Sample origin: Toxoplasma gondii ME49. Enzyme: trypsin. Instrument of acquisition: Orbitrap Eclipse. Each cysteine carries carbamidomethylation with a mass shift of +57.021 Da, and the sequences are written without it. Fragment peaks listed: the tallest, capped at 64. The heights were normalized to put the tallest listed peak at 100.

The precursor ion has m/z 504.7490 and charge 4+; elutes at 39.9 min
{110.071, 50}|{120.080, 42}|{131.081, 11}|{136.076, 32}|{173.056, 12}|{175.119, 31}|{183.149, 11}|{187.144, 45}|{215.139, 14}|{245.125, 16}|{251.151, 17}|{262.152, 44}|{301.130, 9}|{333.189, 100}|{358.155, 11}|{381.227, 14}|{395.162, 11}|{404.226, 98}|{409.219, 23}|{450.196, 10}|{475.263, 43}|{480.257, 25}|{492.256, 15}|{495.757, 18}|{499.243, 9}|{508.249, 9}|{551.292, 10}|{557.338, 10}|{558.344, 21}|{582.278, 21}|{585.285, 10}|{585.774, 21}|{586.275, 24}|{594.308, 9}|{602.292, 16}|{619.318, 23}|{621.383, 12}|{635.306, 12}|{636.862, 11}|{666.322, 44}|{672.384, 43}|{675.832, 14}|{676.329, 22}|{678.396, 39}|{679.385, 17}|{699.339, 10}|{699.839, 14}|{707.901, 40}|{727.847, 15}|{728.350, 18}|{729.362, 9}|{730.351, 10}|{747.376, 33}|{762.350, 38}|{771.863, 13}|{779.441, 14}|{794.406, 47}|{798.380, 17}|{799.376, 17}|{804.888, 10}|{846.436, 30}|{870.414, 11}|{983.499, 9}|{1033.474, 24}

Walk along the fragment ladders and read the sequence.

The precursor appears at m/z 504.7490 with charge 4+; its neutral mass is 2014.967 Da.

For the y series, read from the C-terminus and start from water plus a proton (19.018):
y1 175.119: +156.101 = R
y2 262.152: +87.033 = S
y3 333.189: +71.037 = A
y4 404.226: +71.037 = A
y5 475.263: +71.037 = A
y7 619.318: +144.055 = tentatively G + S, order unknown
y8 747.376: +128.058 = Q
y9 846.436: +99.060 = V
y10 983.499: +137.063 = H
Remainder from the last y ion to MH+: 1032.48 = an unread stretch

b-ion ladder, read starting at the N-terminus, from a single proton (1.007):
b? 409.219: +408.212 = an unread stretch
b? 480.257: +71.038 = A
b? 551.292: +71.035 = A
b? 666.322: +115.030 = D
b? 870.414: +204.092 = tentatively F + G, order unknown
b? 1033.474: +163.060 = Y

These steps get as far as (408.212 Da)AAD(204.092 Da)YHVQ(144.055 Da)AAASR, leaving the gaps open.

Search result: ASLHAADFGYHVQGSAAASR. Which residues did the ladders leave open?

408.212: ASLH, 408.212 by calculation
204.092: FG, 204.090 by calculation
144.055: GS, 144.053 by calculation
The peptide's calculated mass is 2014.961 Da.

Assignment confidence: 99%
Matched peaks: 110.07 -> immonium H; 120.08 -> immonium F; 131.08 -> a(2); 136.08 -> immonium Y; 175.12 -> y(1); 245.13 -> y(2)-NH3; 251.15 -> internal LH; 262.15 -> y(2); 301.13 -> internal YH; 333.19 -> y(3); 381.23 -> a(4); 404.23 -> y(4); 409.22 -> b(4); 475.26 -> y(5); 480.26 -> b(5); 492.26 -> y(10)++; 551.29 -> b(6); 582.28 -> y(17)+++; 585.77 -> b(11)++; 586.28 -> b(11)++ 13C; 602.29 -> y(12)++; 619.32 -> y(7); 635.31 -> b(12)++; 666.32 -> b(7); 675.83 -> y(13)++; 676.33 -> y(13)++ 13C; 699.34 -> b(13)++; 699.84 -> b(13)++ 13C; 727.85 -> b(14)++; 728.35 -> b(14)++ 13C; 729.36 -> y(8)-H2O; 730.35 -> y(8)-NH3; 747.38 -> y(8); 762.35 -> b(15)-H2O++; 846.44 -> y(9); 870.41 -> b(9); 983.50 -> y(10); 1033.47 -> b(10)